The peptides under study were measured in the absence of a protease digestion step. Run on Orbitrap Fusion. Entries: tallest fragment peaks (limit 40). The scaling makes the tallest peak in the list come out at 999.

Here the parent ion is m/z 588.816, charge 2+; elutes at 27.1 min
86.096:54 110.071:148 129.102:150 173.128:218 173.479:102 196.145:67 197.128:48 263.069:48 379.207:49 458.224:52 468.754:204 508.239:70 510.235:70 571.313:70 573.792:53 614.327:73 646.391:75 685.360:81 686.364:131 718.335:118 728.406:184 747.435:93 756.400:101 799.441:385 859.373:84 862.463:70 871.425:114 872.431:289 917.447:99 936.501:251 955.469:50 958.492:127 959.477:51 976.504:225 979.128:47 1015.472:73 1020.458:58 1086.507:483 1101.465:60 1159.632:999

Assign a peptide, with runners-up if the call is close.
  SLNDTETRKL [99%]

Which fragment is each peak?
{"86.096": "imm L/I", "173.128": "a2", "646.391": "y5", "747.435": "y6", "862.463": "y7", "958.492": "y8-H2O", "959.477": "y8-NH3", "976.504": "y8"}
Further peaks fit a co-eluting peptide: GVM[+15.9949]DAARPEAAA/2 at m/z 587.78, with y5 458.224, y6 614.327, y7 685.360, y8 756.400, y9 871.425